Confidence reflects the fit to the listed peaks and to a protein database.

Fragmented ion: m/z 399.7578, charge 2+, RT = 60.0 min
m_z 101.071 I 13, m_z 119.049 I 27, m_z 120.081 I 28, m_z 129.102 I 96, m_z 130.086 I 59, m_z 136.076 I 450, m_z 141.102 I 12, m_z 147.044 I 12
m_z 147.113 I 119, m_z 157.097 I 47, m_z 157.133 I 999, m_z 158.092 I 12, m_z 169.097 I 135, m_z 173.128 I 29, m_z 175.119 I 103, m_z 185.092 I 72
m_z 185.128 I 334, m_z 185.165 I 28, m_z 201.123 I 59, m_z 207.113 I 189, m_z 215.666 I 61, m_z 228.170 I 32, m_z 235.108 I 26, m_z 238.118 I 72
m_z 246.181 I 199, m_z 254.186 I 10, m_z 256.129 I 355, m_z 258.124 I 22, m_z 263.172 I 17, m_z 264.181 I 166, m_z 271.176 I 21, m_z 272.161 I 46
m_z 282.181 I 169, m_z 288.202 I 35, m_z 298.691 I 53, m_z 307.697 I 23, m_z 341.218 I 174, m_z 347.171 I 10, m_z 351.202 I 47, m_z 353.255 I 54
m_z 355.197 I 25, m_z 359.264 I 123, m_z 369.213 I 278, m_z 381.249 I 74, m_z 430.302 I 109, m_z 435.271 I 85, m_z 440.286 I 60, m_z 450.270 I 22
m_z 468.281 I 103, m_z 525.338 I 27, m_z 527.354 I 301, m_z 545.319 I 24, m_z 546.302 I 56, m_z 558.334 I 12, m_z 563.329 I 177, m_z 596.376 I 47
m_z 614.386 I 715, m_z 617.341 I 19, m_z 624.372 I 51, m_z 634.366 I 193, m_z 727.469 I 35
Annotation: y1+ 147.113; y2+ 246.181; y3+ 359.264; y4+ 430.302; y5+ 527.354; y5++ 264.181; y6+ 614.386; y6++ 307.697; y7+ 727.469; b2+ 185.128; b3+ 272.161; b4+ 369.213; y1-H2O+ 129.102; y1-NH3+ 130.086; y2-H2O+ 228.170; y6-H2O+ 596.376; y6-H2O++ 298.691; b4-H2O+ 351.202; a2+ 157.133; a4+ 341.218; int PA-CO 141.102; int SP-CO 157.097; int PA 169.097; int LS-CO 173.128; int SP 185.092; int LS 201.123; int SPA-H2O 238.118; int SPA 256.129; int PAI 282.181; int PAIV 381.249
Top candidate: ALSPAIVK
Probability correct: 99%
Alternative assignments: none found
Formula: C37H67N9O10
Theoretical neutral mass: 797.5011 Da
Bond coverage: 7 of 7
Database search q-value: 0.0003
Stretches of unproven order: none

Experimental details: The sample was sourced from Nautilia sp. PV-1. Experimental condition: strain: PV-1; material: cells; genome: NZ_CP026530. enzyme=trypsin. The spectra were recorded on Q Exactive HF.